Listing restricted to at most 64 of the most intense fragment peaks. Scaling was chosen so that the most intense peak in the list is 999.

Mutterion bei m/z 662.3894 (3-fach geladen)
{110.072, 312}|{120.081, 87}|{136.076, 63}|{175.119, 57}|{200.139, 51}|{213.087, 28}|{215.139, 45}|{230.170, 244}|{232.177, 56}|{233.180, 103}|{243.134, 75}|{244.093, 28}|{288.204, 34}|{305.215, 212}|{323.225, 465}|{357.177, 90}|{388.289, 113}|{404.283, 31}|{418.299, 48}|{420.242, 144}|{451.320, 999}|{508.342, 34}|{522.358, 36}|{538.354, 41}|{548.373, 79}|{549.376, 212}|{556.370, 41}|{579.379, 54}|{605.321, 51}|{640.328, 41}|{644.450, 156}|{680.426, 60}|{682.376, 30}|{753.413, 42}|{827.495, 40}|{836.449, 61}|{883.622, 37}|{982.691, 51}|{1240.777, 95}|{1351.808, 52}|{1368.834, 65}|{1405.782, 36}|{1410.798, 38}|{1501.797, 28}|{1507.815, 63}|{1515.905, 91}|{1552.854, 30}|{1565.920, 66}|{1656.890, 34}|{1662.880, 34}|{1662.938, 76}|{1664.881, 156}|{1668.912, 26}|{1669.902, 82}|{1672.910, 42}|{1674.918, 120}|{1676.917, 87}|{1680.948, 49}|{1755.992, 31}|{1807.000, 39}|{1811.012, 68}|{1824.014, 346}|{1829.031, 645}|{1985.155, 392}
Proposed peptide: LENLFQEEVK[TMTpro]K[TMTpro]
Reliability: 0.99
Mods: a TMTpro tag on K10 and a TMTpro tag on K11
Molecular formula: C78[13C]14H151N17[15N]4O26
Error: -1.3 ppm
Explained intensity: 33%
Bonds covered: 9 of 10
From protein: Plectin isoform X1 (LOC103048428, A0A9F3QTW4)
Protein positions: 2516-2526
Protein's organism: Python bivittatus
Order not shown by the fragments: L1-E2
Matched peaks: 120.081 [Imm-F], 215.139 [a(2)], 243.134 [b(2)], 305.215 [cleaved tag], 357.177 [b(3)], 451.320 [y(1)], 556.370 [y(4)^2+], 883.622 [y(2)], 982.691 [y(3)], 1240.777 [y(5)], 1351.808 [y(6)-NH3], 1368.834 [y(6)], 1515.905 [y(7)], 1985.155 [precursor]

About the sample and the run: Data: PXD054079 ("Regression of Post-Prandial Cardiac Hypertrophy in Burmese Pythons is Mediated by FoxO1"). Derived from Python bivittatus. Experimental condition: material: heart ventricle tissue; mixed: pooled feeding timepoints (TMT multiplex). Proteins were proteolysed with trypsin. Note that the instrument was Q Exactive HF-X. The software merged each recognised isotope cluster into one peak at charge 1.